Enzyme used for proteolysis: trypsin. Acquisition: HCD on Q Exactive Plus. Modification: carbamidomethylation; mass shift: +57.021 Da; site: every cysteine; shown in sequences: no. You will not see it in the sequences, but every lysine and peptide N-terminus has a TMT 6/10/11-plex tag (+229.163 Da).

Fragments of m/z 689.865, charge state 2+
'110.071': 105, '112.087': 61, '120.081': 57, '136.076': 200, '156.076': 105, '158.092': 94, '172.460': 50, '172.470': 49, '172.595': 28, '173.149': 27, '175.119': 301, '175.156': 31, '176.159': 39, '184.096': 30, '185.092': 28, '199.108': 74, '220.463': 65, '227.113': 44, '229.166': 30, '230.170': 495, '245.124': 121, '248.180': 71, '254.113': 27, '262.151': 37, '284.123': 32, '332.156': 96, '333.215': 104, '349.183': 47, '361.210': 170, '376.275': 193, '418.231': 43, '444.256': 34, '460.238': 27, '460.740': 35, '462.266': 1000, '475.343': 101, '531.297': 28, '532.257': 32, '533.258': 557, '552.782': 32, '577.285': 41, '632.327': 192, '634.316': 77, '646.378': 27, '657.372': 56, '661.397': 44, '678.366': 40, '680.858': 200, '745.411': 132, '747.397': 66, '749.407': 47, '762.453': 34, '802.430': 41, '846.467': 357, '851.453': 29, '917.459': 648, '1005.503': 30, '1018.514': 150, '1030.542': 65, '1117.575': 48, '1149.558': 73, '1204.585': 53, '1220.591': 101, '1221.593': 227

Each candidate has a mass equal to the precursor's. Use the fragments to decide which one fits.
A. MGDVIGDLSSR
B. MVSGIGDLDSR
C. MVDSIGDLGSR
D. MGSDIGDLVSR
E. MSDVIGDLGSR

Chosen: A (MGDVIGDLSSR). b and y ions matched to peaks: 17 for A, 6 for B, 6 for C, 7 for D and 6 for E.

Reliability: very high, 99%
Matched peaks:
y4	462.266
b7	917.459
b3	533.258
whole tag	230.170
y8	846.467
y1	175.119
precursor-18^2	680.858
b4	632.327
b1	361.210
y10	1018.514
b5	745.411
y2-17	245.124
a1	333.215
y3-17	332.156
y1-17	158.092
y6	634.316
y7	747.397
b8	1030.542
R-17 immonium	112.087
b9	1117.575
y3	349.183
b2	418.231
b6	802.430
y2	262.151
y4-18	444.256